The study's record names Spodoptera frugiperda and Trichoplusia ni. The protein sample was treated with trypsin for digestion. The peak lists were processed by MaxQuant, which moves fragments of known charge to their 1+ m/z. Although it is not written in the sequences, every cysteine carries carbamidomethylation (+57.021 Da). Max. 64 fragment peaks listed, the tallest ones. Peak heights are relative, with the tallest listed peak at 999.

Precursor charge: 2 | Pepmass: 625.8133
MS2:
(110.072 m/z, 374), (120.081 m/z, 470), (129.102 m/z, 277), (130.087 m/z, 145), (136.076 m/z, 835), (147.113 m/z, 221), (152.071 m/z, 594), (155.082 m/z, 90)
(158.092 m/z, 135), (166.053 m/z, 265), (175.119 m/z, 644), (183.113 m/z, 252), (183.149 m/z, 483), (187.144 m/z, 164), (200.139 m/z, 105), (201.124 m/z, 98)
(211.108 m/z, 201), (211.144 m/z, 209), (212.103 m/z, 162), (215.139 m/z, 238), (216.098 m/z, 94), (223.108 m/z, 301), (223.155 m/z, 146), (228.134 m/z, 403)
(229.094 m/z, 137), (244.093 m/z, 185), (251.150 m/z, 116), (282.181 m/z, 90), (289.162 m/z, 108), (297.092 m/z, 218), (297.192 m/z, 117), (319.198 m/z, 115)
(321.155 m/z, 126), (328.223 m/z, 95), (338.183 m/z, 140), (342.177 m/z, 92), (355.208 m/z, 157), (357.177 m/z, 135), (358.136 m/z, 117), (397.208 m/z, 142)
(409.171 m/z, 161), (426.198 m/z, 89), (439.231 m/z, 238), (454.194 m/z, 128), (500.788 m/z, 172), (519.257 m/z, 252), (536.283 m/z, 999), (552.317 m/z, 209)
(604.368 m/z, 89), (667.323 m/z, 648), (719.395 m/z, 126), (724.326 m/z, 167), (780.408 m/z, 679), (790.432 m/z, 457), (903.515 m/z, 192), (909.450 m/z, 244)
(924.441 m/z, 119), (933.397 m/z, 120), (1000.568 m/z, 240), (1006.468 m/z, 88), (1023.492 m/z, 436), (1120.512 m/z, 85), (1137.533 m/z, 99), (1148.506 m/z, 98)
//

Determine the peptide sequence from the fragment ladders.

At charge 2+, a precursor m/z of 625.8133 gives a neutral mass of 1249.612 Da.

The y ladder begins at 19.018 (water plus a proton) and is read from the C-terminus:
y1 175.119: +156.101 = R
y2 338.183: +163.064 = Y
y3 439.231: +101.048 = T
y4 536.283: +97.052 = P
y5 667.323: +131.040 = M
y6 780.408: +113.085 = L/I
y7 909.450: +129.042 = E
y8 1023.492: +114.042 = N
y9 1137.533: +114.041 = N
The gap from the last y ion to the whole peptide (MH+) is 113.09, which corresponds to L/I

From a start of one proton (1.007), the b ions read from the N-terminal end:
b2 228.134: +227.127 = a gap, perhaps A + R, or L/I + N, or Q + V
b3 342.177: +114.043 = N

LNNELMPTYR, calculated mass 1249.613 Da, is the peptide that was matched. Note that the steps do not separate L from I.

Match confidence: 0.99
Ion assignments:
ion	m/z
imm Y	136.076
y1-NH3+	158.092
y1+	175.119
a2+	200.139
b2-NH3+	211.108
int NE-CO	216.098
b2+	228.134
int NN	229.094
int NE	244.093
y2-NH3+	321.155
y2+	338.183
b3+	342.177
int NEL	357.177
int NNE	358.136
y3+	439.231
b4-NH3+	454.194
y4-NH3+	519.257
y4+	536.283
y5+	667.323
y6+	780.408
y7+	909.450
y8-NH3+	1006.468
y8+	1023.492
y9-NH3+	1120.512
y9+	1137.533